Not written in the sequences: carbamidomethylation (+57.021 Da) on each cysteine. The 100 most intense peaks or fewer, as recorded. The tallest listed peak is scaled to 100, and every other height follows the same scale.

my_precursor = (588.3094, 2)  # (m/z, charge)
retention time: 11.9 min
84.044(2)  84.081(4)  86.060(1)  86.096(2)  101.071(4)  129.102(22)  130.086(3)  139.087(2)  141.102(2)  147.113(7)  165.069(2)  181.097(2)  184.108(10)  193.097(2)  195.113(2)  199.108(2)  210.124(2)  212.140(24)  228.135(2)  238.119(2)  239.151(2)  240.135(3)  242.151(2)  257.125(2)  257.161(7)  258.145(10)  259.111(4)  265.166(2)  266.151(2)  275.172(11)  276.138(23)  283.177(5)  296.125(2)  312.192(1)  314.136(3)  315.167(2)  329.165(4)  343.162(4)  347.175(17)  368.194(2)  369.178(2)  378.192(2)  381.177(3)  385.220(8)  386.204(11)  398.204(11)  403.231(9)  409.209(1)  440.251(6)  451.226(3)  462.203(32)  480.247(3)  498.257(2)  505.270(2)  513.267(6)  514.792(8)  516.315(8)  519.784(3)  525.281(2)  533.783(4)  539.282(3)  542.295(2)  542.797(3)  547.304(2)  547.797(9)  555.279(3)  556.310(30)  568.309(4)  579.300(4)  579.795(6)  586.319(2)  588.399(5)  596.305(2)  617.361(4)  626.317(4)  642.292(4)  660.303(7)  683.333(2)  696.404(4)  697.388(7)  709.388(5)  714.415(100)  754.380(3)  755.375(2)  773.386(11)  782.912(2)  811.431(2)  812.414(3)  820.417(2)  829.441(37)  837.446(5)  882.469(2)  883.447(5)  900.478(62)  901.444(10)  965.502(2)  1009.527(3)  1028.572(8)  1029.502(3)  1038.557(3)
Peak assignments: 714.415 y(6), 900.478 y(8), 829.441 y(7), 462.203 b(4), 556.310 parent-CH4SO^2+, 212.140 b(2)-CH4SO, 276.138 b(2), 129.102 y(1)-H2O, 347.175 b(3), 773.386 b(7), 275.172 y(2), 386.204 y(3)-NH3, 398.204 b(4)-CH4SO, 258.145 y(2)-NH3, 901.444 b(8), 403.231 y(3), 514.792 y(9)^2+, 385.220 y(3)-H2O, 516.315 y(4), 1028.572 y(9), 147.113 y(1), 257.161 y(2)-H2O, 697.388 y(6)-NH3, 660.303 b(6), 579.795 parent-NH3^2+, 440.251 int. PTLQ, 283.177 b(3)-CH4SO, 837.446 b(8)-CH4SO, 709.388 b(7)-CH4SO, 568.309 int. PTLQQ, 84.081 Imm-K-NH3, 579.300 parent-H2O^2+, 101.071 Imm-Q, 259.111 b(2)-NH3, 617.361 y(5), 696.404 y(6)-H2O, 329.165 b(3)-H2O, 642.292 b(6)-H2O, 1029.502 b(9), 812.414 y(7)-NH3, 130.086 y(1)-NH3, 451.226 b(8)^2+, 314.136 int. DPT, 199.108 int. PT, 965.502 b(9)-CH4SO, 257.125 int. QQ, 86.096 Imm-L/I, 378.192 b(7)-H2O^2+, 315.167 int. KAD, 242.151 int. LQ, 811.431 y(7)-H2O, 296.125 int. DPT-H2O, 84.044 Imm-Q-NH3, 181.097 int. PT-H2O, 596.305 b(6)-CH4SO, 882.469 y(8)-H2O, 312.192 int. PTL
Best match: M[Oxidation]KADPTLQQK
Assignment confidence: 99%
Modified residues: oxidation on M1
Bonds covered: 9 of 9
Neutral mass: 1174.604 Da

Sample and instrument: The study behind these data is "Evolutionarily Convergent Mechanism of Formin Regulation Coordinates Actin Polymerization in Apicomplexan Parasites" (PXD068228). Source species: Toxoplasma gondii ME49. Sample details: strain: ME49; extract: in-gel tryptic digest. Cleaved with trypsin. Instrument used: Orbitrap Eclipse.